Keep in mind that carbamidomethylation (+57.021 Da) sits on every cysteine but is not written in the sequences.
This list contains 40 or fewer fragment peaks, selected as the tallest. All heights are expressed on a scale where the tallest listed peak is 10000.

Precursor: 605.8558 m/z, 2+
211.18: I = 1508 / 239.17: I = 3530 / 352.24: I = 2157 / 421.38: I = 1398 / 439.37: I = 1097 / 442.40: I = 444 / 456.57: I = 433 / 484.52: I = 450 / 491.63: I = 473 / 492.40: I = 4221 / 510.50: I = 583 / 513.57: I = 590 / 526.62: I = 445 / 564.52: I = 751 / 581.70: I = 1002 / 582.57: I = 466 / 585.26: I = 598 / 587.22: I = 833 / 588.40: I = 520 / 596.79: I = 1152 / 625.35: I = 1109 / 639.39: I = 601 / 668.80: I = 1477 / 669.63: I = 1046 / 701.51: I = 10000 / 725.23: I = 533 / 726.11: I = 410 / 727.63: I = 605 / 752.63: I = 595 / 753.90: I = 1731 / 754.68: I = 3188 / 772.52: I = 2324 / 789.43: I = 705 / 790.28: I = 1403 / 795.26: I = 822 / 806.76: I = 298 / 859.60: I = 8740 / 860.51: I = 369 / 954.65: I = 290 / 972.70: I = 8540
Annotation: 701.51 -> y7; 772.52 -> y8 +A; 859.60 -> y9 +S; 972.70 -> y10 +I; 239.17 -> b2 +(+26)-VL; 352.24 -> b3 +I; 439.37 -> b4 +S; 510.50 -> b5 +A; 954.65 -> y10-H2O; 421.38 -> b4-H2O; 492.40 -> b5-H2O; 211.18 -> a2; 596.79 -> p-H2O++; 860.51 -> y9 isotope
Assignment: (+26)-VLISAPATGDLK - 30%

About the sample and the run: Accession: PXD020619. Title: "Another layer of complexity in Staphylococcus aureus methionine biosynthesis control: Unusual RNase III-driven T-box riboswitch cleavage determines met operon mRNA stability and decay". This one is from Staphylococcus aureus subsp. aureus str. Newman. The sample: strain: Newman; material: cells; medium: chemically defined medium without methionine; treatment: methionine addition after methionine deprivation; dose: 10 mM methionine. The proteins underwent trypsin digestion. The fragment scans are low resolution (about ±0.5 m/z).